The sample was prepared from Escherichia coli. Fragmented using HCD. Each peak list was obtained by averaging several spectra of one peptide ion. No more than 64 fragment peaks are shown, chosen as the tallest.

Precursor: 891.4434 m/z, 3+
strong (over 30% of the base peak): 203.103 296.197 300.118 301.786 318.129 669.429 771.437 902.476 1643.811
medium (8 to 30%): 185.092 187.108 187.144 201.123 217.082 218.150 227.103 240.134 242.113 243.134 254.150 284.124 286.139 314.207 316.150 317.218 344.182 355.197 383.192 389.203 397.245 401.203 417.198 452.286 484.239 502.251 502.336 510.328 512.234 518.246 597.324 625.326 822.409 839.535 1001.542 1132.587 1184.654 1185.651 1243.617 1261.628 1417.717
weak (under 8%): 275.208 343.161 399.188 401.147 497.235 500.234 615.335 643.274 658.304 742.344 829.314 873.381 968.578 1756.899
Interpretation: VTILTPGMDEQGN[Deamidated]MSEEGIPAALVAK (probable, 90%)
Mods: deamidation on N13
Molecular formula: C114H190N28O41S2
Theoretical neutral mass: 2671.3085 Da
Intensity explained: 16%
Cleavages seen: 8 of 25
From protein: Constitutive lysine decarboxylase (ldcC, P52095)
Location: 491-516
Species: Escherichia coli
Order not shown by the fragments: V1-T2, L4-M14, S15-E16, G18-I19, P20-L23, A25-K26
Identified fragments:
218.15 → y2 +AK
317.22 → y3 +V
669.43 → y7
839.54 → y9 +GI
968.58 → y10 +E
1184.65 → y12 +SE
201.12 → b2 +VT
314.21 → b3 +I
296.20 → b3-18
510.33 → b5-18
1185.65 → y12 isotope